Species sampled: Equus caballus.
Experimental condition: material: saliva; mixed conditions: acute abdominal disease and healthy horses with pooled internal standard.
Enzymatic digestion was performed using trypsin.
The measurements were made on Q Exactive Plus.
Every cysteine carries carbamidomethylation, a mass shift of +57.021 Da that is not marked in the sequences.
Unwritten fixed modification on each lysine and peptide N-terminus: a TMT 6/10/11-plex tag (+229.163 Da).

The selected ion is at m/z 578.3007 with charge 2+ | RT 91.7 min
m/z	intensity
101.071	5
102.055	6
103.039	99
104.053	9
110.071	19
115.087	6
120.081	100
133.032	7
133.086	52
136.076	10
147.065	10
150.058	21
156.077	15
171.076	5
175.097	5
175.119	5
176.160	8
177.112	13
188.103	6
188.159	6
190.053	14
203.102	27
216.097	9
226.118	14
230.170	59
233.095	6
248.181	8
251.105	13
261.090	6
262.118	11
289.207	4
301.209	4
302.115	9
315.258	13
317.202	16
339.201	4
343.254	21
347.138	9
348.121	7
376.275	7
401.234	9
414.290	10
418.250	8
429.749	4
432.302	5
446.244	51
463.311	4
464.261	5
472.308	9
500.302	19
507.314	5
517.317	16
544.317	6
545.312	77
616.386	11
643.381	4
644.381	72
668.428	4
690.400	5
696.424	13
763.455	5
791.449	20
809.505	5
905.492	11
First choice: SEVVFNTM (very high)
Mods: only the fixed ones
Cleavages seen: 7 of 7
Species: Equus caballus
Measured neutral mass: 1154.587 Da
Specificity: one end was not made by the enzyme
Order taken from the database: none
Assignments: {"102.055": "immonium E", "104.053": "immonium M", "120.081": "immonium F", "150.058": "y(1)", "188.103": "int NT-CO", "216.097": "int NT", "230.170": "cleaved tag", "233.095": "y(2)-H2O", "251.105": "y(2)", "262.118": "int FN", "289.207": "a(1)", "317.202": "b(1)", "347.138": "y(3)-H2O", "348.121": "y(3)-NH3", "418.250": "a(2)", "446.244": "b(2)", "517.317": "a(3)", "545.312": "b(3)", "616.386": "a(4)", "644.381": "b(4)", "763.455": "a(5)", "791.449": "b(5)", "905.492": "b(6)"}